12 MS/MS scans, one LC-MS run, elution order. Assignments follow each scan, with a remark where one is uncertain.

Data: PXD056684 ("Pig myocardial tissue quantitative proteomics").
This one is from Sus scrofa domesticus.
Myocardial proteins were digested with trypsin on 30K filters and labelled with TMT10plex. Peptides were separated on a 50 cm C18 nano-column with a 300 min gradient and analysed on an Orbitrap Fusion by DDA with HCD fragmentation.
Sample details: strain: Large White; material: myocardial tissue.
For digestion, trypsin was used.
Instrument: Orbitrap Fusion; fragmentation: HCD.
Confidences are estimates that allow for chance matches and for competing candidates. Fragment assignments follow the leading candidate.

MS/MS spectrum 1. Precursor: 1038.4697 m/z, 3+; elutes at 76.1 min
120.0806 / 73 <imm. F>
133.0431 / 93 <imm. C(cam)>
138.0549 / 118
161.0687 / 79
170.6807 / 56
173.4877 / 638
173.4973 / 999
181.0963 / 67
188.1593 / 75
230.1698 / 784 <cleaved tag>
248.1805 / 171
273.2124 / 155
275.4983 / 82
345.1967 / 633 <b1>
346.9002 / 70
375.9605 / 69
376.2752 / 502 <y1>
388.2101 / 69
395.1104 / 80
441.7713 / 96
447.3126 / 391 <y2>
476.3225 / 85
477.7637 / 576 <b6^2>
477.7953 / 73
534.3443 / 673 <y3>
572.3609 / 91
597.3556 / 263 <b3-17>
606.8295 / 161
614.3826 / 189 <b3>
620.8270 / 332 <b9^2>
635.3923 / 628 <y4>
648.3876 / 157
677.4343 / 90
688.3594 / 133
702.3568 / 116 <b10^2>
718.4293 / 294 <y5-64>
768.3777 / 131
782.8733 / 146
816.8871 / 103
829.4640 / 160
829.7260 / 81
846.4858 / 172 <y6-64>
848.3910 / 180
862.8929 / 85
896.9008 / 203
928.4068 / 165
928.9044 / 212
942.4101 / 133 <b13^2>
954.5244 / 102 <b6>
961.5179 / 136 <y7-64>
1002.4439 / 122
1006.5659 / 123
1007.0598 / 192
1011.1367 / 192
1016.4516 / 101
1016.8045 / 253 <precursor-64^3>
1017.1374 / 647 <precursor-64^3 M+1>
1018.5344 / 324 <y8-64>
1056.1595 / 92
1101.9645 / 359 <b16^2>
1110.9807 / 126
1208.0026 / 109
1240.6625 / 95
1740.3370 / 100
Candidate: [+229.1629]-DLRPQDTGQYC[+57.0215]C[+57.0215]C[+57.0215]FGDQM[+15.9949]TSAK[+229.1629] with an M+1 precursor
Certainty: 98%

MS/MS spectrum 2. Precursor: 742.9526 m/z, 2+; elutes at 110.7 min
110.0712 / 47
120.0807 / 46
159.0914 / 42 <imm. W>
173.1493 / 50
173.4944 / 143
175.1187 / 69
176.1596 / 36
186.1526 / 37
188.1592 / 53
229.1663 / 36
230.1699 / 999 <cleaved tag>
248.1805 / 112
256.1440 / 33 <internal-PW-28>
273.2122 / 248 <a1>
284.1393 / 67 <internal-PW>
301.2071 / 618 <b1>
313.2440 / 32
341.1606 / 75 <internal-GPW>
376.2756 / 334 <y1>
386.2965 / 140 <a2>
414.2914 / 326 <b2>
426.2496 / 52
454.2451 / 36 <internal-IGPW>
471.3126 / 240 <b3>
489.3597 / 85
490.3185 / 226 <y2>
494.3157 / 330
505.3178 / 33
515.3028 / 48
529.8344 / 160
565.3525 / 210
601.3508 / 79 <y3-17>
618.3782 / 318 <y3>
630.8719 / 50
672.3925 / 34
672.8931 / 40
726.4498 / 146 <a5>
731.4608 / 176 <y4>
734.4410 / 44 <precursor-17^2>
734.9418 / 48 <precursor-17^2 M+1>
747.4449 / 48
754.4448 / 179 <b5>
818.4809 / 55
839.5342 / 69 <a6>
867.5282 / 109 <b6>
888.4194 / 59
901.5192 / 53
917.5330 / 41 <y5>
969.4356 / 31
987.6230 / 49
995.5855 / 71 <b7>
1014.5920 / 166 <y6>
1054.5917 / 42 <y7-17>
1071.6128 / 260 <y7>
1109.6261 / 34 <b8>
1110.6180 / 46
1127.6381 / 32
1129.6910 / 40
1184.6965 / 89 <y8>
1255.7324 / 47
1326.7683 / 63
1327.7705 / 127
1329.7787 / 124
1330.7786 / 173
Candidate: [+229.1629]-AIGPWIQNK[+229.1629]
Certainty: 99%

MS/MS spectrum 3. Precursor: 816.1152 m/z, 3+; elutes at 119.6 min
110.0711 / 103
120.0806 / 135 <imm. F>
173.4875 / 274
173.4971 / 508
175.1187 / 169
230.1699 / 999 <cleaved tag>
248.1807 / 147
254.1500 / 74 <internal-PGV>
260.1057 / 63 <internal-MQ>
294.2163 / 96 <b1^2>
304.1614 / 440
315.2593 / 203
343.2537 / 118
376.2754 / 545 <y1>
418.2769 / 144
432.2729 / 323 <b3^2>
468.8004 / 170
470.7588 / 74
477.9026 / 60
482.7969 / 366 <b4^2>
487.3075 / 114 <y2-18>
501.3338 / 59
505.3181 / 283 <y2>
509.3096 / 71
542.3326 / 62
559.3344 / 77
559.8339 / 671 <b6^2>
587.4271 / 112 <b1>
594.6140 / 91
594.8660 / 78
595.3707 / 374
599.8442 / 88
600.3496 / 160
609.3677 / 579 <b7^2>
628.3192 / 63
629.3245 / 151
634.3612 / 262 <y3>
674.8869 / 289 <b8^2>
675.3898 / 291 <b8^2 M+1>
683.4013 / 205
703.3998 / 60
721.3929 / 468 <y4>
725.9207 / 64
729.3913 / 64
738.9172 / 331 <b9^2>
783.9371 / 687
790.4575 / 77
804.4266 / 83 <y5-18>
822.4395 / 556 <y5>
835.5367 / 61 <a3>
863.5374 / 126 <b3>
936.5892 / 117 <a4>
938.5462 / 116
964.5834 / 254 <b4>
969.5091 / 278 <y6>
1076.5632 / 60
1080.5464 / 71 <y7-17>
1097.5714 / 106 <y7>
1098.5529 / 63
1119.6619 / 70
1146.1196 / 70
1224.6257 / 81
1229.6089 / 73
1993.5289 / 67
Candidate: [+229.1629]-K[+229.1629]FETPGVMQFTSEEK[+229.1629] with an M+1 precursor
Certainty: 99%

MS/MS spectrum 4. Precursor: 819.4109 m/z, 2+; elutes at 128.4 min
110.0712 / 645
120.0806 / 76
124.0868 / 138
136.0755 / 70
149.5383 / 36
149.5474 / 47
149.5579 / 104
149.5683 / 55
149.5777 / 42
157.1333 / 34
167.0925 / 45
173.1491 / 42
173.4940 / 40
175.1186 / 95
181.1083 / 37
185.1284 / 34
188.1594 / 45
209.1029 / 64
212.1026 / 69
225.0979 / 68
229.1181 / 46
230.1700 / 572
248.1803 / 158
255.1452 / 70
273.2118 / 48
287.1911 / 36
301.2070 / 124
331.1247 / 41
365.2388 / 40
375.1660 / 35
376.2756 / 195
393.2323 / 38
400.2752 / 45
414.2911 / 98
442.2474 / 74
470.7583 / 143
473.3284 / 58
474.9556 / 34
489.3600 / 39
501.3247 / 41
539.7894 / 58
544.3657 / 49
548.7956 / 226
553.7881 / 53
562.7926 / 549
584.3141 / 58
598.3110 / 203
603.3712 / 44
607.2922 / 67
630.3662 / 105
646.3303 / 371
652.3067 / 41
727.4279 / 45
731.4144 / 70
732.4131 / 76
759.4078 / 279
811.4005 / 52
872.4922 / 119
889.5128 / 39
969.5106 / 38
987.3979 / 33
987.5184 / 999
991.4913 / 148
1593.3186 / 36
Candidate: unknown

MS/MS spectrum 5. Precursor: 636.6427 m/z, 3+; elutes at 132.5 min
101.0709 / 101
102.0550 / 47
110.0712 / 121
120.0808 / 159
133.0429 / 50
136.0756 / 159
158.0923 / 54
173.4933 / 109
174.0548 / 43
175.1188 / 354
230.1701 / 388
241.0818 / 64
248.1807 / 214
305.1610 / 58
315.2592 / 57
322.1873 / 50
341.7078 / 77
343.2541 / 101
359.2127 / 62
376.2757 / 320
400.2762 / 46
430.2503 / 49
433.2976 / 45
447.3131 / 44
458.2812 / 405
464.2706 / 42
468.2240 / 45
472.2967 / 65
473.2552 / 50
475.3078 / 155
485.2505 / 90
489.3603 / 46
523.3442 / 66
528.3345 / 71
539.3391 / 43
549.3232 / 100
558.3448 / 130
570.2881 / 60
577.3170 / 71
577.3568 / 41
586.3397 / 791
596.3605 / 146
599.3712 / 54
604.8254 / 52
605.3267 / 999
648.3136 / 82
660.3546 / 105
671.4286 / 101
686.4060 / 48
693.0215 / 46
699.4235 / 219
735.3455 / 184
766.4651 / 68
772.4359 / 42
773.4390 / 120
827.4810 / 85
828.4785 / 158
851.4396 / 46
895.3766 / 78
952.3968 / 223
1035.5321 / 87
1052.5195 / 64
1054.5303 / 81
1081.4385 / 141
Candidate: unassigned

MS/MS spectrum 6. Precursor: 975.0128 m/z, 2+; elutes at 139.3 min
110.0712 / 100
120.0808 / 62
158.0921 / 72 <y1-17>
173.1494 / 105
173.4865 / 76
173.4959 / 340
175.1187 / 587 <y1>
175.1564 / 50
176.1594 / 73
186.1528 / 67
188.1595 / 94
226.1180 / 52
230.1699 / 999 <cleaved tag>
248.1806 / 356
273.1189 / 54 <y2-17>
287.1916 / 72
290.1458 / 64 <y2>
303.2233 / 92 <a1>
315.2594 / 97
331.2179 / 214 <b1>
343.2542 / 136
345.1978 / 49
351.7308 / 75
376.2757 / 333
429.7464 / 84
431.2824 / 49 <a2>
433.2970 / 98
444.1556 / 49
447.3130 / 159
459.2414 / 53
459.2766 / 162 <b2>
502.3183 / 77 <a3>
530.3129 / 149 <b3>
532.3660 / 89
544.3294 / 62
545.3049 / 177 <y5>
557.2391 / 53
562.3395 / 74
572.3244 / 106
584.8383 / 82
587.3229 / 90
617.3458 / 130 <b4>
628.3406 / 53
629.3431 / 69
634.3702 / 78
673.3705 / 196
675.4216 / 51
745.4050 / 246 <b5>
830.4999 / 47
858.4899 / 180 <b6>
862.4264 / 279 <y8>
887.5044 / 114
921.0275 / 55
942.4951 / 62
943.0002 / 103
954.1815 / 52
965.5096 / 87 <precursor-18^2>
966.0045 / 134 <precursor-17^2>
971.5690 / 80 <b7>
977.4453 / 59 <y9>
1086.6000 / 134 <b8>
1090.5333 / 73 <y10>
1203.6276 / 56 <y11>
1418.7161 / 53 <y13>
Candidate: [+229.1629]-TQASQLLDSTEAALDR with an M+1 precursor
Certainty: 99%

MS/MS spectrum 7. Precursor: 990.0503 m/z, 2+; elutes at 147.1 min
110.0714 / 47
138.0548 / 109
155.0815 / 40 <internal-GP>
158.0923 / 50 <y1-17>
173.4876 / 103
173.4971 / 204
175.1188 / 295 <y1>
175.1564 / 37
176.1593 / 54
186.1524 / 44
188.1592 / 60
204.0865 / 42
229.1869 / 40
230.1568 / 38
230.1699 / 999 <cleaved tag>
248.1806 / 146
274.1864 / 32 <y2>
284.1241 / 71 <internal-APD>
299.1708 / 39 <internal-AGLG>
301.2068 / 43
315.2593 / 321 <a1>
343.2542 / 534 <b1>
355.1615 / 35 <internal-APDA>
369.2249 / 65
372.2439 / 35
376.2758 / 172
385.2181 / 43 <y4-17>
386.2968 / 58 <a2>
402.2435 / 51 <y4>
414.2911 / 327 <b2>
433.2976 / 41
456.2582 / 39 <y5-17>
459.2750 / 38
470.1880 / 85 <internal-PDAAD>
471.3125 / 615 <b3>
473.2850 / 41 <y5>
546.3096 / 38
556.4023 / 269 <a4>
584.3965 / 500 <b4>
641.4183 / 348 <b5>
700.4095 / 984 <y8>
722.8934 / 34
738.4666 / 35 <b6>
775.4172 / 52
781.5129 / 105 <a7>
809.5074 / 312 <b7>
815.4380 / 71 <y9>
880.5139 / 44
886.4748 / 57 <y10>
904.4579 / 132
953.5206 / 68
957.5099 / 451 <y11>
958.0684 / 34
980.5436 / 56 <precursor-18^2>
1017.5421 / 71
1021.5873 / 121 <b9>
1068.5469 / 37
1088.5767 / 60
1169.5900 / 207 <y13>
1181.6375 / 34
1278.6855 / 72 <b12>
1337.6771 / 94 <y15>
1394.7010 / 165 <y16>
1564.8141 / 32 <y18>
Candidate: [+229.1629]-LAGLGPAPDAADGGLAGAVR with an M+1 precursor
Certainty: 99%

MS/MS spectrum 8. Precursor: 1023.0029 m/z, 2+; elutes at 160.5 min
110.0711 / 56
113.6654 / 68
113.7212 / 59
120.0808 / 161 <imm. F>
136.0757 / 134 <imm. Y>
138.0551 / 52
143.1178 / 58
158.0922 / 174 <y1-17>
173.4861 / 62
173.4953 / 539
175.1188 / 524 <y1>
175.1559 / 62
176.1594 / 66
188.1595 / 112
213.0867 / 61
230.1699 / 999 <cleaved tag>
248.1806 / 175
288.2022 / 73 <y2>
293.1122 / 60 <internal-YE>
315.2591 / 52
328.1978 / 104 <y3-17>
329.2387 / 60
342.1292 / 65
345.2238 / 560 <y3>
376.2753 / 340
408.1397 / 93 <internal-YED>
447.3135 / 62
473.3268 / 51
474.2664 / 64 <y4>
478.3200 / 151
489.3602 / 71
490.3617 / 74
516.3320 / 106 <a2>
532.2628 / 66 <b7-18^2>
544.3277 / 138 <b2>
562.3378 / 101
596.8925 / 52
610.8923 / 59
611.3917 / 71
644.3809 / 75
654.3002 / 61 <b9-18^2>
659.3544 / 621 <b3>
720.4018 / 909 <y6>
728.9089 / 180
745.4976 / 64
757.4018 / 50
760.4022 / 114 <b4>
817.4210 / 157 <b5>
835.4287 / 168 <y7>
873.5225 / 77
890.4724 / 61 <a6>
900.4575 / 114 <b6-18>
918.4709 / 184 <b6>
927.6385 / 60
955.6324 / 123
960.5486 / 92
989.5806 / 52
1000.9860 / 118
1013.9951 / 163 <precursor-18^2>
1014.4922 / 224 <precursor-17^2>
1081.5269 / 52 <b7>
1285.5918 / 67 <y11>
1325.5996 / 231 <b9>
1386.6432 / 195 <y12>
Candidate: [+229.1629]-NK[+72.0211]DTGTYEDFVEGLR
Certainty: 75%

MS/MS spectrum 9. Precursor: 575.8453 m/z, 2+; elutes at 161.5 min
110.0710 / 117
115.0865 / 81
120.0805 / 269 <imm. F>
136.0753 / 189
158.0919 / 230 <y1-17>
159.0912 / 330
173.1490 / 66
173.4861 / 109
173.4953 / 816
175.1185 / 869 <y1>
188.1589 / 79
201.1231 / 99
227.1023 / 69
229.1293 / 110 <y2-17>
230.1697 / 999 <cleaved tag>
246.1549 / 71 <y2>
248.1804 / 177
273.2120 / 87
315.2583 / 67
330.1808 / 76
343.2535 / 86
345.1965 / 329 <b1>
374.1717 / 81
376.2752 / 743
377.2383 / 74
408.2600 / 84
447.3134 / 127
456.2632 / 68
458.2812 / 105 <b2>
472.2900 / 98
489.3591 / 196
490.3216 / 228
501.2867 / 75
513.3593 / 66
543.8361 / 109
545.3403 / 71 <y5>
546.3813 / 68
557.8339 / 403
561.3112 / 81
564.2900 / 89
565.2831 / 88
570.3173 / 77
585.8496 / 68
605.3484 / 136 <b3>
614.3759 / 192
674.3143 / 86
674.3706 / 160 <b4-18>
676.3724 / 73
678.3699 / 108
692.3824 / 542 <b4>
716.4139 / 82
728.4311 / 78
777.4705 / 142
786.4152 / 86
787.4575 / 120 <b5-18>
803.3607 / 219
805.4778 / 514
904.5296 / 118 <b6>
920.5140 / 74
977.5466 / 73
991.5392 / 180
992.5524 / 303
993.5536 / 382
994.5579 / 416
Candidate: [+229.1629]-DLFSLVAR with an M+1 precursor
Certainty: 99%

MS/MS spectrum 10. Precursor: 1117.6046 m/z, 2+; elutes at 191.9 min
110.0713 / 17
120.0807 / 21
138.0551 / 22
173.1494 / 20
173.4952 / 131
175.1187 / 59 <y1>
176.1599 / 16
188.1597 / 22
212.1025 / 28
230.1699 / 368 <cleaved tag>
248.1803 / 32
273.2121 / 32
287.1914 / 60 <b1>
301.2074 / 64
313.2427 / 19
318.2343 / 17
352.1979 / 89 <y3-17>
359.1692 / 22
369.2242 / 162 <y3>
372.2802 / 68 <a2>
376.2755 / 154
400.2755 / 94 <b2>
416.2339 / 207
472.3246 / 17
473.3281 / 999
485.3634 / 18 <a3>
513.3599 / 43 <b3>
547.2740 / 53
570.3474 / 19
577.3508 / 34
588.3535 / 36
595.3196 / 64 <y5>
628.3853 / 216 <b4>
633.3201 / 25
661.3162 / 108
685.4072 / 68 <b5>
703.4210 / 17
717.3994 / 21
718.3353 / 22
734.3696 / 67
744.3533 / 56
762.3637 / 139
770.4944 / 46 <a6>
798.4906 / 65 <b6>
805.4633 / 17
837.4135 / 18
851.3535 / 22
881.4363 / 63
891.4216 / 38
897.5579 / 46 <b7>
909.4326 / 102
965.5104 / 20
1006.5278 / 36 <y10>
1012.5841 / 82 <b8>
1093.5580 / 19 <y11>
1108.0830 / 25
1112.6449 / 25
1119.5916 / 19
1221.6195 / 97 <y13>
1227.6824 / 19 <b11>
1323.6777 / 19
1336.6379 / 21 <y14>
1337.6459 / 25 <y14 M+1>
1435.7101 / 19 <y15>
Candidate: [+229.1629]-GLLDGLVN[+0.9840]GASPSAGVPEPPR with an M+1 precursor
Certainty: 90%

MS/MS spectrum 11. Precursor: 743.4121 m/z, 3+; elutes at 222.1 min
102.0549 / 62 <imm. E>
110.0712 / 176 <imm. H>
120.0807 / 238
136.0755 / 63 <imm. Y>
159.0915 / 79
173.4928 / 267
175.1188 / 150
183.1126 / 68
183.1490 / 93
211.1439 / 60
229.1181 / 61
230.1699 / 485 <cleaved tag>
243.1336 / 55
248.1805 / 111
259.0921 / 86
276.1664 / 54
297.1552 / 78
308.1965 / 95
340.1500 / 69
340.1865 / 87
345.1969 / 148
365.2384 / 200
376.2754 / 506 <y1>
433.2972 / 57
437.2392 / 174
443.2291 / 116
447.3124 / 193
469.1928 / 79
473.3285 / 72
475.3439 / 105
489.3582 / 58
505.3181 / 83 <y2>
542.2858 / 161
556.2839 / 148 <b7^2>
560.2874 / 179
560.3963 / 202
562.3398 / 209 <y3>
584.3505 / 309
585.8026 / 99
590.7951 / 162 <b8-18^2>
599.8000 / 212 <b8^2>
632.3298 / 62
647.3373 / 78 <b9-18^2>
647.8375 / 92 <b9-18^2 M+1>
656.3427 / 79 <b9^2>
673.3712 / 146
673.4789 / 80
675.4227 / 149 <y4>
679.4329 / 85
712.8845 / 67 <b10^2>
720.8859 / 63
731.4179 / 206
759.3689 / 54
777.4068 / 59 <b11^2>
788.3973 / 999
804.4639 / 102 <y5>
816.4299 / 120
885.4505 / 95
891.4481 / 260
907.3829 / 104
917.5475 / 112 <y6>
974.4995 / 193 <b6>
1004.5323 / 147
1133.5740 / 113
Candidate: [+229.1629]-Q[-17.0265]VEELYHSLLELGEK[+229.1629]
Certainty: 70%

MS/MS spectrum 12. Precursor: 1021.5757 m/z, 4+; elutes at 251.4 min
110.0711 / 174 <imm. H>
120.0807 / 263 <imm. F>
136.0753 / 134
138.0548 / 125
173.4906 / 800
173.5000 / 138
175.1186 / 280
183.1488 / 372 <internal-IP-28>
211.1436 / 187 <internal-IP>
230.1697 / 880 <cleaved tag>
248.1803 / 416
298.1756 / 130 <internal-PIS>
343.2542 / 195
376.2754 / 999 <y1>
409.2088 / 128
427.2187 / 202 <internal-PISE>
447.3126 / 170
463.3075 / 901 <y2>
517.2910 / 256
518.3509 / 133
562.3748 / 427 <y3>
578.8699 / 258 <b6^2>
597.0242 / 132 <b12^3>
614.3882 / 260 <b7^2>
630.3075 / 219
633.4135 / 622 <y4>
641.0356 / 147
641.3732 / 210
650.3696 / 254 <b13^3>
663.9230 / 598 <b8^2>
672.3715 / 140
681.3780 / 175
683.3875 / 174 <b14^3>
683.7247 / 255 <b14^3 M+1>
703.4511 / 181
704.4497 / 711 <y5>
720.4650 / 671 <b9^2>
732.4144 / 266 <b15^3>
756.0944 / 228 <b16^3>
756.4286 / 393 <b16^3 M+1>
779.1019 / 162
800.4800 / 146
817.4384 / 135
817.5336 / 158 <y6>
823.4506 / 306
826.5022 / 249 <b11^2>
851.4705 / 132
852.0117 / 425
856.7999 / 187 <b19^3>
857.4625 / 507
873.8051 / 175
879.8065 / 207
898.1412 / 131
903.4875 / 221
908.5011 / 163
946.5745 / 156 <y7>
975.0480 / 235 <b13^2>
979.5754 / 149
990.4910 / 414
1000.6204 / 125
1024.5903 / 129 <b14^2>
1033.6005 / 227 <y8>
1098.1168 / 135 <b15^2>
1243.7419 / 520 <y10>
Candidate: [+229.1629]-VLK[+229.1629]EVEAVIPDHC[+57.0215]VFASNTSALPISEIAAVSK[+229.1629] with an M+1 precursor
Certainty: 98%